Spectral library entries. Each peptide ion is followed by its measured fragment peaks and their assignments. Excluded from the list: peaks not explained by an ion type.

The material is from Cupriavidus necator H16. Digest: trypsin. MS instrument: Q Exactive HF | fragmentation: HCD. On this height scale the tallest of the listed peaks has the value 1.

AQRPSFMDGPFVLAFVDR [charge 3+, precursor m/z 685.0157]
175.119 : 0.331 y1
217.134 : 0.148 internal PF-28
245.128 : 0.097 internal PF
290.145 : 0.062 y2
356.204 : 0.140 b3
389.214 : 0.112 y3
495.726 : 0.102 b9^2
536.283 : 0.465 y4
544.253 : 0.167 b10^2
607.320 : 0.871 y5
617.787 : 0.149 b11^2
667.321 : 0.076 b12^2
687.358 : 0.123 b6
720.404 : 1.000 y6
818.398 : 0.100 b7
819.473 : 0.376 y7
933.425 : 0.283 b8
966.541 : 0.180 y8
990.446 : 0.586 b9
1063.595 : 0.101 y9
1206.573 : 0.065 a11
1234.567 : 0.198 b11
1333.635 : 0.070 b12
Reliability: confident, 98%